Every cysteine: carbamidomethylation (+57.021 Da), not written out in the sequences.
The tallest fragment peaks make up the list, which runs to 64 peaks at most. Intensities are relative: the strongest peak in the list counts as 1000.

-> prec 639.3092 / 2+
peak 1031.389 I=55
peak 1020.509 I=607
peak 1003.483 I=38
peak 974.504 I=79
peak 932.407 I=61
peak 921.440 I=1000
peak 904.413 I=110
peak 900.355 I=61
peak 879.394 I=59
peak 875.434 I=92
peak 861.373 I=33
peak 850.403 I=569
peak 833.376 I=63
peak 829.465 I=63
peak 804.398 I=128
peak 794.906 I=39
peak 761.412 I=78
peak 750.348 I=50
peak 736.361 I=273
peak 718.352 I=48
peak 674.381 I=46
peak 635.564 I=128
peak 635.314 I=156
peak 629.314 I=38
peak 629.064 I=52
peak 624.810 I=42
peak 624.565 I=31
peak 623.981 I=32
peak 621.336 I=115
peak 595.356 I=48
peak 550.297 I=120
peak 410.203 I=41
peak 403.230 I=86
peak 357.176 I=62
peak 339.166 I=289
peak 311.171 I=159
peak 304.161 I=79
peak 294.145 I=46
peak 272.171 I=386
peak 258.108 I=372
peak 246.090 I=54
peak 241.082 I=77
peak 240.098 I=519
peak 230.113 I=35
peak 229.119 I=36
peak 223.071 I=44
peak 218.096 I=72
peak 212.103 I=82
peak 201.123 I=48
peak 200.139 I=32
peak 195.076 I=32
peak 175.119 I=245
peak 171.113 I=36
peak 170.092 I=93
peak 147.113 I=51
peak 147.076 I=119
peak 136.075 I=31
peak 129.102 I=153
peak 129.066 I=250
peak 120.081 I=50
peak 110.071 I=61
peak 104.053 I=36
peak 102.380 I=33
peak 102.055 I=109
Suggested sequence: EQVANS[Formyl]AFVER (probable)
Modifications: formylation on S6 | Molecular formula: C54H84N16O20 | Monoisotopic mass: 1276.6048 Da | Error: -0.7 ppm | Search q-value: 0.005 | Residues whose order the peaks leave open: E1-Q2
Interpreted peaks:
a1: 102.055
Imm-F: 120.081
int VA: 171.113
y1: 175.119
int VE-CO: 201.123
int VE: 229.119
a2: 230.113
b2-H2O: 240.098
b2-NH3: 241.082
b2: 258.108
y2: 304.161
y5++: 311.171
b3-H2O: 339.166
b3: 357.176
y3: 403.230
b4-H2O: 410.203
y4: 550.297
y5: 621.336
y6-H2O: 718.352
y6: 736.361
y7-NH3: 833.376
y7: 850.403
y8-NH3: 904.413
y8: 921.440
y9-NH3: 1003.483
y9: 1020.509

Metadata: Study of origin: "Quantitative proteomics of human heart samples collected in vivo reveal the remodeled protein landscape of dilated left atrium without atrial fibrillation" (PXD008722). The sample originates from Homo sapiens. Experimental condition: material: right atrium biopsy; clinical group: mitral valve regurgitation; fraction: 1. Digestion protease: trypsin. The spectra come from Q Exactive, and fragmentation was by HCD.